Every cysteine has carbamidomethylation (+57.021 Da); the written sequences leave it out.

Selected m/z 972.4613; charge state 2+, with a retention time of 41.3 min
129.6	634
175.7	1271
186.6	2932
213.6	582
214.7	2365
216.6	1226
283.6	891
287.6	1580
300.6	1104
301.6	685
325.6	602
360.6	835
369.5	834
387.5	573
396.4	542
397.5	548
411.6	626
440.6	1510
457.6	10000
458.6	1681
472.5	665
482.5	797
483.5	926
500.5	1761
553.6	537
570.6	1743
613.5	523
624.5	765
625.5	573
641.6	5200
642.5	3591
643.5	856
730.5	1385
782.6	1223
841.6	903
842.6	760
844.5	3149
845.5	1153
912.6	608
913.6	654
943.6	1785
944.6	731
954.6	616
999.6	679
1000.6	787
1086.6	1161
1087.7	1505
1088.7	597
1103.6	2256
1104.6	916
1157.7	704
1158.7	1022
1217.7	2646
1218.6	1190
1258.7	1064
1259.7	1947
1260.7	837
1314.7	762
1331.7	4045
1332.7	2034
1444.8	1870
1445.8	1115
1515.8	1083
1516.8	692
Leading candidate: NVSQALNNCVNCLPGQR
How sure: 0.99
Modifications: only the fixed ones | Elemental formula: C77H130N28O27S2 | Share of listed intensity explained: 51% | Bond coverage: 10 of 16 | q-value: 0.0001 | Observed mass: 1942.908 Da
Fragment annotation:
m/z 457.6: y4
m/z 570.6: y5
m/z 730.5: y6
m/z 844.5: y7
m/z 943.6: y8
m/z 1103.6: y9
m/z 1217.7: y10
m/z 1331.7: y11
m/z 1444.8: y12
m/z 1515.8: y13
m/z 500.5: b5
m/z 613.5: b6
m/z 841.6: b8
m/z 1086.6: y9-NH3
m/z 1314.7: y11-NH3
m/z 482.5: b5-H2O
m/z 483.5: b5-NH3
m/z 458.6: y4 M+1
m/z 845.5: y7 M+1
m/z 944.6: y8 M+1
m/z 1104.6: y9 M+1
m/z 1218.6: y10 M+1
m/z 1332.7: y11 M+1
m/z 1445.8: y12 M+1
m/z 1516.8: y13 M+1

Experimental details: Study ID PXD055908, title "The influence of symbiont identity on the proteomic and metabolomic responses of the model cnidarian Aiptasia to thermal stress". Biological source: Exaiptasia diaphana. The sample: material: host tissue fraction (symbionts removed). Cleaved with trypsin. Mass spectrometer Orbitrap Fusion Lumos, fragmentation HCD. Expect fragment mass errors of up to 0.5 m/z.